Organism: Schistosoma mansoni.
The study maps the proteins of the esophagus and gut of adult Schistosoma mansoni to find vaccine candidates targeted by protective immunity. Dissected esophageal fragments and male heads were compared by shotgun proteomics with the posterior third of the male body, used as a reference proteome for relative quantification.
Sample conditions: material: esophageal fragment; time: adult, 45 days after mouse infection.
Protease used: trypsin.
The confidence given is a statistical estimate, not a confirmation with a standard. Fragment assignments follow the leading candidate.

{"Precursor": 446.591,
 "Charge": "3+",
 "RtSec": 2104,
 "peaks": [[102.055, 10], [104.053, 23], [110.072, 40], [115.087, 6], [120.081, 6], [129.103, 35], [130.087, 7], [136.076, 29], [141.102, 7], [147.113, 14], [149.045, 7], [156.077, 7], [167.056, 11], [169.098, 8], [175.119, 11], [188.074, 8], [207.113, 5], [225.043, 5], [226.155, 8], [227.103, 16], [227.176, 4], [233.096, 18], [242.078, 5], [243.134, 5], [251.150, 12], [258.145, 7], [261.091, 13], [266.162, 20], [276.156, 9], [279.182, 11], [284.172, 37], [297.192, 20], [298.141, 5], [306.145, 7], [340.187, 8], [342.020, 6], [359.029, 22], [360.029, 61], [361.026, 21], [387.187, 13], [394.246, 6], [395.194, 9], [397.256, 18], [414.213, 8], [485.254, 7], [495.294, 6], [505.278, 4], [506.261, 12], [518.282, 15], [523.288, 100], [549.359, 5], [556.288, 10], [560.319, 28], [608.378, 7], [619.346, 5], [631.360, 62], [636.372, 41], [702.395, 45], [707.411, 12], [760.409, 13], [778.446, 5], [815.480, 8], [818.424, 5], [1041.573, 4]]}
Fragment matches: 147.11 y(1) +K, 284.17 y(2) +H, 397.26 y(3) +L, 560.32 y(4) +Y, 631.36 y(5) +A, 702.40 y(6) +A, 815.48 y(7) +I, 1041.57 y(9) +PE, 226.16 b(2) +KP, 297.19 b(3) +A, 394.25 b(4) +P, 523.29 b(5) +E, 636.37 b(6) +I, 707.41 b(7) +A, 778.45 b(8) +A, 129.10 y(1)-H2O, 130.09 y(1)-NH3, 266.16 y(2)-H2O, 279.18 b(3)-H2O, 505.28 b(5)-H2O, 506.26 b(5)-NH3, 619.35 b(6)-NH3, 495.29 a(5), 608.38 a(6), 141.10 PA-CO internal, 169.10 PA internal, 227.10 PE internal, 243.13 EI internal, 251.15 LH internal, 298.14 APE internal, 306.15 AAY internal, 340.19 PEI internal, 395.19 PAPE internal, 414.21 YLH internal, 485.25 AYLH internal, 102.06 immonium E, 110.07 immonium H, 136.08 immonium Y
Ranked matches:
* KPAPEIAAYLHK (prob. 0.99)
Modifications: none | Calculated monoisotopic mass: 1336.7503 Da